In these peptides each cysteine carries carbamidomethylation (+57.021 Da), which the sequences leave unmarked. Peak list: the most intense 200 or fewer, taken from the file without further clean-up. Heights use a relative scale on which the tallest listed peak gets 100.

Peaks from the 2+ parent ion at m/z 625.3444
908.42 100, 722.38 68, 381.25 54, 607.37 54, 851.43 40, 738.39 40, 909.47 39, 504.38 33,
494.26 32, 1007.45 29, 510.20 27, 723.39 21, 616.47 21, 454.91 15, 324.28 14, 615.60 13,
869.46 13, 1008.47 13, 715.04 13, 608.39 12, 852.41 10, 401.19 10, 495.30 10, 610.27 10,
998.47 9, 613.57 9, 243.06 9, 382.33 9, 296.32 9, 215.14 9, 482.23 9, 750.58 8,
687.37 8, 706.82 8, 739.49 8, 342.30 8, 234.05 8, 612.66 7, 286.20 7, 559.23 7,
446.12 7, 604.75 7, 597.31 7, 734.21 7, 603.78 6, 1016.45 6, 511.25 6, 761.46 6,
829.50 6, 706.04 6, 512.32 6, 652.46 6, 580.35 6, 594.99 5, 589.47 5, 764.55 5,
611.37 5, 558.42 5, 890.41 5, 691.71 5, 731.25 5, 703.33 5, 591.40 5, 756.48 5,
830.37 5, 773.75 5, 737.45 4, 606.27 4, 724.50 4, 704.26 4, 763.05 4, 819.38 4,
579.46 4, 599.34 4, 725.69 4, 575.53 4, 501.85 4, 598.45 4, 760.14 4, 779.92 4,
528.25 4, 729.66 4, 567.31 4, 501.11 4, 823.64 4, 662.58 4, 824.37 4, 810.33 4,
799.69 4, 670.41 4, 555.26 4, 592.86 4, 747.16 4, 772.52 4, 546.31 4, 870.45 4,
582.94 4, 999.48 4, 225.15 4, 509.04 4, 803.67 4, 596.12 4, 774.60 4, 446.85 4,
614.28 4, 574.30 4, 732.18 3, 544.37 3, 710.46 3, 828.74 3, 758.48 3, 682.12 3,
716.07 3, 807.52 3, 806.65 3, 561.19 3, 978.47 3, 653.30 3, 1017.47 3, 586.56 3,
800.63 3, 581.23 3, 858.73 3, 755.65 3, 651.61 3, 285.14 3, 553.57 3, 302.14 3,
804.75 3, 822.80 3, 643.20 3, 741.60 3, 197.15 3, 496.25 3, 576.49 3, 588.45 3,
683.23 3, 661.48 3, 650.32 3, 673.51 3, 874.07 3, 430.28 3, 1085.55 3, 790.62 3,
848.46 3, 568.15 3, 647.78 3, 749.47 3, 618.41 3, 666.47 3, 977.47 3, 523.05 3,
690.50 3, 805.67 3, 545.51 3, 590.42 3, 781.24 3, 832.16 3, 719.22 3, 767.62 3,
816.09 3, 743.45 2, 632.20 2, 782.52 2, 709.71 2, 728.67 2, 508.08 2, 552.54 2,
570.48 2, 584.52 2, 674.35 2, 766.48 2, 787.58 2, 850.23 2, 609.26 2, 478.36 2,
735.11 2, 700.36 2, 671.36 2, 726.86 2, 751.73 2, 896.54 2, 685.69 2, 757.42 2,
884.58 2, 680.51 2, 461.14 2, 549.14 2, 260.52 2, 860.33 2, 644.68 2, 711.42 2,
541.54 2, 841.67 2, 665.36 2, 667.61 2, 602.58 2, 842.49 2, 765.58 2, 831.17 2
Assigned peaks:
y3 +FSK: 381.25
y4 +I: 494.26
y5 +L: 607.37
y6 +D: 722.38
y7 +W: 908.42
y7^2+: 454.91
y8 +V: 1007.45
y8^2+: 504.38
b2 +EL: 243.06
b3 +V: 342.30
b4 +W: 528.25
b7 +DLI: 869.46
b3-H2O: 324.28
b4-H2O: 510.20
b6-H2O: 738.39
b7-H2O: 851.43
b8-H2O: 998.47
b9-H2O: 1085.55
a2: 215.14
p-H2O^2+: 616.47
y3 isotope: 382.33
y4 isotope: 495.30
b4-H2O isotope: 511.25
y5 isotope: 608.39
y6 isotope: 723.39
b6-H2O isotope: 739.49
b7-H2O isotope: 852.41
b7 isotope: 870.45
y7 isotope: 909.47
b8-H2O isotope: 999.48
y8 isotope: 1008.47
Peptide candidates:
#1 ELVWDLIFSK | confident, 99%
Mods: none
Precursor mass error: -0.9 ppm
Cleavages seen: 6 of 9
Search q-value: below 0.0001
Measured neutral mass: 1248.674 Da

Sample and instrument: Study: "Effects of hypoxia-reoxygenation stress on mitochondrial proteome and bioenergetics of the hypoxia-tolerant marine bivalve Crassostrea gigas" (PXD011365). The sample derives from Magallana gigas. Experimental condition: material: gill mitochondria; extract: phosphoprotein-enriched mitochondrial proteins. Enzyme used for proteolysis: trypsin. MS2 resolution: low (0.5 m/z tolerance).